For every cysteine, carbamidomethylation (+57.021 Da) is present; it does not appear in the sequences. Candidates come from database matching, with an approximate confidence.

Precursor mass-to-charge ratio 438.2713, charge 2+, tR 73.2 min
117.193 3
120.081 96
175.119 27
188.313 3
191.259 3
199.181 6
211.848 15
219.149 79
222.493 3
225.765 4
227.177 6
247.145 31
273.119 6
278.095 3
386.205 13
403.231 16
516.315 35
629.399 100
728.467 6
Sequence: FVLILDR 99%
Error: +0.5 ppm
Backbone bonds with an ion: 5 of 6
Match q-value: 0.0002
Taxon: Clostridioides difficile
Observed mass: 874.528 Da
Stretches of unproven order: L5-D6
Assignments:
  629.399 y5
  120.081 Imm-F
  219.149 a2
  516.315 y4
  247.145 b2
  175.119 y1
  403.231 y3
  386.205 y3-NH3
  199.181 internal-LI-CO
  227.177 internal-LI
  273.119 y2-NH3
  728.467 y6

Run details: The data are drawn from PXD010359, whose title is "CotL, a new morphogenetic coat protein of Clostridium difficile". The sample was sourced from Clostridioides difficile 630. Sample conditions: strain: 630; material: spores; extract: total spore proteins, urea 8 M. Enzymatic digestion was performed using trypsin. Fragmentation by HCD; spectra measured on Q Exactive HF.